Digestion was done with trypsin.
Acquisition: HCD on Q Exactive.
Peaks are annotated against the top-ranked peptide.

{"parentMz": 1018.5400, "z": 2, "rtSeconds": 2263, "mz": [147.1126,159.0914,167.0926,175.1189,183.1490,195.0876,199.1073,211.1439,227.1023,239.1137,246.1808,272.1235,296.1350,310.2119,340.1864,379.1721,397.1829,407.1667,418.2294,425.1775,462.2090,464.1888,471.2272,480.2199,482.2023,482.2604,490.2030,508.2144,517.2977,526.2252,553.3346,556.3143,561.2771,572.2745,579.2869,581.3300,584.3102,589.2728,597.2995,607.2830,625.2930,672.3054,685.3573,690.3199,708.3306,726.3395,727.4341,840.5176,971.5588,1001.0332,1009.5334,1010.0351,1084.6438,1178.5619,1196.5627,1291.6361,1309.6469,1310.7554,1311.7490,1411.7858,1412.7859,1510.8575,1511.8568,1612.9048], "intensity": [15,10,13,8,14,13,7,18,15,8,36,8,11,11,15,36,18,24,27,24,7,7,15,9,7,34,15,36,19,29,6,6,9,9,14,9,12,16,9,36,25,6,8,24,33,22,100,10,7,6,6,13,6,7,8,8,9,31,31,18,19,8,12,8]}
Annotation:
- 147.1126: y1+
- 246.1808: y2+
- 418.2294: y4+
- 517.2977: y5+
- 727.4341: y7+
- 840.5176: y8+
- 971.5588: y9+
- 1084.6438: y10+
- 1411.7858: y13+
- 1510.8575: y14+
- 425.1775: b4+
- 526.2252: b5+
- 625.2930: b6+
- 726.3395: b7+
- 1196.5627: b11+
- 1309.6469: b12+
- 407.1667: b4-H2O+
- 508.2144: b5-H2O+
- 607.2830: b6-H2O+
- 708.3306: b7-H2O+
- 1291.6361: b12-H2O+
- 397.1829: a4+
- 597.2995: a6+
- 1009.5334: precursor-H2O++
- 1010.0351: precursor-NH3++
- 167.0926: int. GH-CO
- 183.1490: int. IP-CO
- 195.0876: int. GH
- 199.1073: int. TP
- 211.1439: int. IP
- 227.1023: int. PE
- 239.1137: int. HT
- 272.1235: int. VGD
- 296.1350: int. TGH
- 310.2119: int. PLV
- 340.1864: int. PEI
- 471.2272: int. PEIM
- 482.2604: int. PLVGD
- 581.3300: int. PLVGDV
- 584.3102: int. PEIMI
- 1412.7859: y13+ isotope
- 1511.8568: y14+ isotope
Top hit: ETGHTVTPEIMIPLVGDVK [very high]
PTMs: none
Chemical formula: C90H150N22O29S
Matched intensity: 74%
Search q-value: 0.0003
Precursor neutral mass: 2035.065 Da